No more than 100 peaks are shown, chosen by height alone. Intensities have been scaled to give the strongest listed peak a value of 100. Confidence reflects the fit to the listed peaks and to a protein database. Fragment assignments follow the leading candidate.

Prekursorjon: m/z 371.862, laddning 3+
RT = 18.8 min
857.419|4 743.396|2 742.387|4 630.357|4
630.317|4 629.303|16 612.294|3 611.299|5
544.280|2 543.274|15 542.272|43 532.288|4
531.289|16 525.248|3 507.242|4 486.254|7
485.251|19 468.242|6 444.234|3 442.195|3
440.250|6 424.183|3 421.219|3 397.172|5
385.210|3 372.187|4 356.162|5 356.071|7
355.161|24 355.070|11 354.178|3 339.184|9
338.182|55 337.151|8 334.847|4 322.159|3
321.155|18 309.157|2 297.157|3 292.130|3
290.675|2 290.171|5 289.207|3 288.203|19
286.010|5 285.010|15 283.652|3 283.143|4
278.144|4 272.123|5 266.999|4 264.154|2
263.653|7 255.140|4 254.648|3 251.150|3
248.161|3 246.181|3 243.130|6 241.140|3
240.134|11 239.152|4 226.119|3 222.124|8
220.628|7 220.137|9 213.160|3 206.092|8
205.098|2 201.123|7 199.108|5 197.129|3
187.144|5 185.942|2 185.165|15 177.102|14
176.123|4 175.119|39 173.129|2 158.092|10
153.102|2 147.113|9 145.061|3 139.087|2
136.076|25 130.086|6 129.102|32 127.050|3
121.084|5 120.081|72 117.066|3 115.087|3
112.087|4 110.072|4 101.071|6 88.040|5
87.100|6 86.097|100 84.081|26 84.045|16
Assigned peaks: 84.045 [imm Q-NH3] | 84.081 [imm K-NH3] | 86.097 [imm L/I] | 87.100 [imm L/I+i] | 88.040 [imm D] | 101.071 [a1] | 112.087 [imm R-NH3] | 117.066 [internal SG-CO] | 120.081 [b2-H2O^2] | 127.050 [internal SG-H2O] | 136.076 [imm Y] | 145.061 [internal SG] | 158.092 [y1-NH3] | 173.129 [internal LS-CO] | 175.119 [y1] | 176.123 [y1+i] | 177.102 [internal GF-CO] | 201.123 [internal LS] | 205.098 [internal GF] | 239.152 [b2-H2O] | 240.134 [b2-NH3] | 241.140 [b2-NH3+i] | 243.130 [y3^2] | 278.144 [b5-NH3^2] | 292.130 [internal SGF] | 321.155 [y2-NH3] | 322.159 [y2-NH3+i] | 338.182 [y2] | 339.184 [y2+i] | 354.178 [b3-H2O] | 355.161 [b3-NH3] | 356.162 [b3-NH3+i] | 468.242 [b4-NH3] | 485.251 [y3] | 486.254 [y3+i] | 525.248 [y4-NH3] | 542.272 [y4] | 543.274 [y4+i] | 544.280 [y4+2i] | 611.299 [y5-H2O] | 612.294 [b6-NH3] | 629.303 [y5] | 742.387 [y6] | 743.396 [y6+i] | 857.419 [y7]
Top candidate: QKDLSGFYR
Confidence: 99%
Mods: none
Elemental formula: C50H76N14O15
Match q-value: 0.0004
Protein: Nuclear speckle splicing regulatory protein 1 (NSRP1, Q9H0G5)
Position in protein: 177-185
Residues the ladder does not order: Q1-K2

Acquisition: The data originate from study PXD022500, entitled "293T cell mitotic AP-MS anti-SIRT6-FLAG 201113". The sample material stems from Homo sapiens. Recorded for this sample: strain: HEK293T; material: cells; treatment: paclitaxel (mitotic arrest); time: mitosis; medium: DMEM with 10% fetal bovine serum; extract: anti-FLAG immunoprecipitation, in-gel digest. Protease for the digest: trypsin. Acquisition details: instrument Q Exactive HF, fragmentation HCD.